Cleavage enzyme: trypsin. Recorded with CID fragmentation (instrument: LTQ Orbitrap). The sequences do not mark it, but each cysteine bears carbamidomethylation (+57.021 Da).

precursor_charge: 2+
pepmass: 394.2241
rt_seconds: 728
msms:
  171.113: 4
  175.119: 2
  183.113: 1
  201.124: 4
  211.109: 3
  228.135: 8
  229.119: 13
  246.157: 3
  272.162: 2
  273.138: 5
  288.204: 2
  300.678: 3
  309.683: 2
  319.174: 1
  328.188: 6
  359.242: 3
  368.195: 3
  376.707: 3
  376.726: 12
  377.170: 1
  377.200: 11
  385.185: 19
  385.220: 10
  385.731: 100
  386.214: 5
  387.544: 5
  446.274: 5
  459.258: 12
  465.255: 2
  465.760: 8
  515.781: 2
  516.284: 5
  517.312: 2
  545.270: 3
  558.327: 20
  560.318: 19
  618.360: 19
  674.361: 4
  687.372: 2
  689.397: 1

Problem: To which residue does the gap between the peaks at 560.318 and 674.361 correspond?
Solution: Subtraction gives 114.043, which matches the residue mass of asparagine (N) (114.043).

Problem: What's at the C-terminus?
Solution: Arginine, R.

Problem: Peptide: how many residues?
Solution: Length: 7 residues.

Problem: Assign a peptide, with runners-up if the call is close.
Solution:
#1 LNNSLAR | 0.99

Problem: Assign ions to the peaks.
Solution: y5 560.318 | parent-H2O^2 385.220 | b2 228.135 | y4 446.274 | y6 674.361 | y3 359.242 | y2 246.157 | b2-NH3 211.109 | y1 175.119

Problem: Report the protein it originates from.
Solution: Probable branched-chain-amino-acid aminotransferase (ilvE, P63512), residues 94 to 100.